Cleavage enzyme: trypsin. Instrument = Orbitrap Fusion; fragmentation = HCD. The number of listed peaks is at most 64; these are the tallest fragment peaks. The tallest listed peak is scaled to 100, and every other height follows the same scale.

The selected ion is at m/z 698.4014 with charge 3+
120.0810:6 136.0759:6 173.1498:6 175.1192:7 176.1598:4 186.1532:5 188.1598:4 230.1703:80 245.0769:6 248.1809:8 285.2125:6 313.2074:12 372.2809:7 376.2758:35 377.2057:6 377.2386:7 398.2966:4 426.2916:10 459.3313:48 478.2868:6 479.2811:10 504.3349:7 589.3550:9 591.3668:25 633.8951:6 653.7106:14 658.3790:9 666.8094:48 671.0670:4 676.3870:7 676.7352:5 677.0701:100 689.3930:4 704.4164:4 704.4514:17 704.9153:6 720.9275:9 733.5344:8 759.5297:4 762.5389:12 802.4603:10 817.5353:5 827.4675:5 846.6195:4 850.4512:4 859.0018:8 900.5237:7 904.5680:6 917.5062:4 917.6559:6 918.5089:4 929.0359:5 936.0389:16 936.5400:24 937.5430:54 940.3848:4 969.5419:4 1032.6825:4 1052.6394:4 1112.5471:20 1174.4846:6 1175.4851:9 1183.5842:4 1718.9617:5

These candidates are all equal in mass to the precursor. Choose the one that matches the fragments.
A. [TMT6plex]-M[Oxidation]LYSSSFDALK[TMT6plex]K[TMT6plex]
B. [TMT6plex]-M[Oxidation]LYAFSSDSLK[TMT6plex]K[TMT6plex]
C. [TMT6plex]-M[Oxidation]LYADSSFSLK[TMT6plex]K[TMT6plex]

A

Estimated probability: 99%
Labelled peaks: 120.0810 [imm F] | 136.0759 [imm Y] | 230.1703 [tag ion] | 376.2758 [y1+] | 377.2057 [b1+] | 426.2916 [b2-CH4SO+] | 459.3313 [y4++] | 589.3550 [b3-CH4SO+] | 633.8951 [y7++] | 676.3870 [b4-CH4SO+] | 677.0701 [prec-CH4SO+++] | 720.9275 [y9++] | 733.5344 [y2+] | 802.4603 [y10++] | 846.6195 [y3+] | 850.4512 [b6-CH4SO+] | 859.0018 [y11++] | 917.6559 [y4+] | 1032.6825 [y5+] | 1112.5471 [b8-CH4SO+] | 1183.5842 [b9-CH4SO+]